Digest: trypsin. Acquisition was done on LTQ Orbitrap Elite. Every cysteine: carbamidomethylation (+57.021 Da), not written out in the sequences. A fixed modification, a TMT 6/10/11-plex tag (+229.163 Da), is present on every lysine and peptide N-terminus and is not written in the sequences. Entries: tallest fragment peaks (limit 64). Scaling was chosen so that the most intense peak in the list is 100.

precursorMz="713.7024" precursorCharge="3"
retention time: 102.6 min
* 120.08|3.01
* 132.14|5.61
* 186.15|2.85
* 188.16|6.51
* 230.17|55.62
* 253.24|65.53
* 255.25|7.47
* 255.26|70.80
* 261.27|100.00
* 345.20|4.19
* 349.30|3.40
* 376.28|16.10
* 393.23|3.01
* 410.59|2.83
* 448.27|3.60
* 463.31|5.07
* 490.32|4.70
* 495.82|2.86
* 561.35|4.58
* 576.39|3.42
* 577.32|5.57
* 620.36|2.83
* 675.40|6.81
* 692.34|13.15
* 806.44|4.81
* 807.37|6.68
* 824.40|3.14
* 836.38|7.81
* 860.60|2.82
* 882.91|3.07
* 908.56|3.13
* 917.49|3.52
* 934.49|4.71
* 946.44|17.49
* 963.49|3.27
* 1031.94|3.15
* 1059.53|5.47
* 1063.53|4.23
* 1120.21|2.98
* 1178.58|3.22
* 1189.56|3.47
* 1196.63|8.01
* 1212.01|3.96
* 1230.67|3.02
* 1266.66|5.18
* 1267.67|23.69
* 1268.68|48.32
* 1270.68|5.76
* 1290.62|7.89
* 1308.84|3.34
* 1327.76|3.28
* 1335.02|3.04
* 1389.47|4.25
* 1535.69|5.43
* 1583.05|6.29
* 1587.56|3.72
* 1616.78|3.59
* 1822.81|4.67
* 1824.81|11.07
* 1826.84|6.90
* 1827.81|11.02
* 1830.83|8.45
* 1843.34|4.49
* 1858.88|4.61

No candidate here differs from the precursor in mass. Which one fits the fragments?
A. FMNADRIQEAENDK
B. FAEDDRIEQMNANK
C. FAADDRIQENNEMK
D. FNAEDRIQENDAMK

Which one? B, FAEDDRIEQMNANK. Matches among the b and y ions: 1 for A, 11 for B, 2 for C and 1 for D.

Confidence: confident, 99%
Peak assignments:
120.08  imm(F)
230.17  tag ion
376.28  y(1)+
448.27  b(2)+
490.32  y(2)+
561.35  y(3)+
577.32  b(3)+
675.40  y(4)+
692.34  b(4)+
806.44  y(5)+
807.37  b(5)+
934.49  y(6)+
946.44  b(6)-NH3+
1059.53  b(7)-NH3+
1063.53  y(7)+